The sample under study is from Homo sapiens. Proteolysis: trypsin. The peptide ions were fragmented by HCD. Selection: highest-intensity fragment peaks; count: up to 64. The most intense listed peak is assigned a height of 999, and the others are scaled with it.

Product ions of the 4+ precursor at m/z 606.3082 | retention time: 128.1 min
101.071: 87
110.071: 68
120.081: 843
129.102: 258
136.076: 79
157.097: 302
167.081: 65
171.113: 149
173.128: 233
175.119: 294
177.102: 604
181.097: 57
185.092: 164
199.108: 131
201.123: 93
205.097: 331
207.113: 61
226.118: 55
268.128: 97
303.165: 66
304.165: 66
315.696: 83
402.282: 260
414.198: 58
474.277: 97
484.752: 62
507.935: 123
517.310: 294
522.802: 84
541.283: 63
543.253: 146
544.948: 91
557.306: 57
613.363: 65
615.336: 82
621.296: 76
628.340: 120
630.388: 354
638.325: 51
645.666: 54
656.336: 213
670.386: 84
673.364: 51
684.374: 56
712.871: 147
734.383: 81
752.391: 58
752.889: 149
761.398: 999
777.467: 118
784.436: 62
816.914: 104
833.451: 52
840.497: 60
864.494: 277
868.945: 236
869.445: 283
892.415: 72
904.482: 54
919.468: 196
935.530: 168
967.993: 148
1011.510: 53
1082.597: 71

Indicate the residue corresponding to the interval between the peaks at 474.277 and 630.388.
With a residue mass of 156.101, arginine (R) matches the gap of 156.111.

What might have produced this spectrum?
GFVPSPTSQPGGHESLVDRWIR 90%

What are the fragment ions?
ion	m/z
immonium Q	101.07
immonium H	110.07
immonium F	120.08
internal PS-CO	157.10
internal PS-H2O	167.08
internal PT-CO	171.11
internal SL-CO	173.13
y1	175.12
a2	177.10
internal PT-H2O	181.10
internal PS	185.09
internal PT	199.11
internal SL	201.12
b2	205.10
internal QP	226.12
b3	304.17
y4(2+)	315.70
internal PTSQ	414.20
y3	474.28
y13(3+)	507.94
y8(2+)	522.80
y4-NH3	613.36
y4	630.39
y17(3+)	645.67
y12(2+)	712.87
y13-H2O(2+)	752.39
y13-NH3(2+)	752.89
y13(2+)	761.40
y14-NH3(2+)	816.91
y15(2+)	868.95
y15(2+) M+1	869.45
y16(2+)	919.47
y17(2+)	967.99
y18(2+)	1011.51

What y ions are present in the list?
y1, y3, y4, y8, y12, y13, y15, y16, y17 and y18.